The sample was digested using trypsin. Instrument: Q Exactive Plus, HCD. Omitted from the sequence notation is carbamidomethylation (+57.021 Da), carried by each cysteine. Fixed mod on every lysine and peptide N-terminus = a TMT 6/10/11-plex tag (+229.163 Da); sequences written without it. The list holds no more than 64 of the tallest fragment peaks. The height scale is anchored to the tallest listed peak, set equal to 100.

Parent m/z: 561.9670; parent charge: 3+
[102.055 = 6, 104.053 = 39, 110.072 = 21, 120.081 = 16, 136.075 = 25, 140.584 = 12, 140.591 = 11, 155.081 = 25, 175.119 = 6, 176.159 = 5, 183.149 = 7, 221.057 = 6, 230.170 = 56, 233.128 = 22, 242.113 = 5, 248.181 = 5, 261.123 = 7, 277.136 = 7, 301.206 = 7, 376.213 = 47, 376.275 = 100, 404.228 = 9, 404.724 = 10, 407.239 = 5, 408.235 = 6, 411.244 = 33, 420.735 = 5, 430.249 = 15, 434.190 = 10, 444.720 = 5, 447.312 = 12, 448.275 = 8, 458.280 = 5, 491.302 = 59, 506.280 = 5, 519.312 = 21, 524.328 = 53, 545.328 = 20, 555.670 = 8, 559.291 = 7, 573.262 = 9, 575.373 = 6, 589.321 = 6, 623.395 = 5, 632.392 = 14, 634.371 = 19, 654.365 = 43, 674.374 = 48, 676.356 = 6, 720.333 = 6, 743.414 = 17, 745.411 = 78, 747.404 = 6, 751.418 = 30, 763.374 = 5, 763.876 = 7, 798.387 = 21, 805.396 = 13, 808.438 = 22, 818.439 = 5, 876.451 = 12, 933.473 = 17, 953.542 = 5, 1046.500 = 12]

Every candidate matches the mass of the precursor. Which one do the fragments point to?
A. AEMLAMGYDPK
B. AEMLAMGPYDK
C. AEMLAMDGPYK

B, i.e. AEMLAMGPYDK. For the b and y ions, the match counts are 11 for A, 13 for B and 8 for C.

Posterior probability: 99%
Assignments:
102.055 immonium E
104.053 immonium M
136.075 immonium Y
155.081 internal GP
230.170 intact tag
233.128 internal PY-CO
261.123 internal PY
301.206 b1
376.213 y4(2+)
376.275 y1
404.724 y5(2+)
430.249 b2
491.302 y2
654.365 y3
674.374 b4
745.411 b5
751.418 y4
808.438 y5
876.451 b6
933.473 b7